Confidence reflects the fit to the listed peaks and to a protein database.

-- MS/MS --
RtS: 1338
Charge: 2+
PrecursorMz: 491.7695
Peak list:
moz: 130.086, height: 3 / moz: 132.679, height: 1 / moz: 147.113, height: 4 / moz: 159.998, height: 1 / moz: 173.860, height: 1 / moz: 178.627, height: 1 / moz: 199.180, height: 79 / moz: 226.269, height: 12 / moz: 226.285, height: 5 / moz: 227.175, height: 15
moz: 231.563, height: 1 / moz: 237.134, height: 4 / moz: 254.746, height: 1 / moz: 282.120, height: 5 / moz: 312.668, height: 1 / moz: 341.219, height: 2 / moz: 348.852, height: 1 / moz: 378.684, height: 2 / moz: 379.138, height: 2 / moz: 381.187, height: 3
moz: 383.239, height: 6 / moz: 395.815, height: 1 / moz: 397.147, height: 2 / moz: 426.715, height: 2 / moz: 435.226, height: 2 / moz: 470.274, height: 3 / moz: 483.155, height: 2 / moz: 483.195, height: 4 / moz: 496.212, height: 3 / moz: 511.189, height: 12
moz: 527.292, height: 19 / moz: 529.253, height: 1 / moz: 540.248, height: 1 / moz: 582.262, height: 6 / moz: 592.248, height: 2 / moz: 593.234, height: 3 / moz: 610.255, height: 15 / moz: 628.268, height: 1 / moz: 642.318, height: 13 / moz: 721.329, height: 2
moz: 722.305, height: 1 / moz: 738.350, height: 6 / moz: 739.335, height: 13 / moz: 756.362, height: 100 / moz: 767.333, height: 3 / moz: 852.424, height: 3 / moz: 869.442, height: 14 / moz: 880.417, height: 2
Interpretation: LINDGSHVK
Chance of being right: 0.99
Other candidates: none in contention
PTMs: none | Mass error: +0.1 ppm | Explained intensity: 77% | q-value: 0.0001 | Organism: Chlamydomonas reinhardtii | Neutral mass: 981.524 Da | Order not shown by the fragments: H7-V8
Fragment assignments: y1-NH3 at 130.086, y1 at 147.113, a2 at 199.180, b2 at 227.175, HV internal at 237.134, GSH internal at 282.120, b3 at 341.219, y7^2 at 378.684, GSHV internal at 381.187, y3 at 383.239, DGSH internal at 397.147, y8-NH3^2 at 426.715, y8^2 at 435.226, y4 at 470.274, y5 at 527.292, y6 at 642.318, y7-H2O at 738.350, y7-NH3 at 739.335, y7 at 756.362, y8-NH3 at 852.424, y8 at 869.442

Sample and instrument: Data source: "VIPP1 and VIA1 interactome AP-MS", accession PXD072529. The study's record names Synechocystis sp. PCC 6803 and Chlamydomonas reinhardtii. Sample conditions: extract: co-immunoprecipitation eluate, in-gel trypsin digest. Peptides were generated by digestion with trypsin. Fragmentation mode: HCD.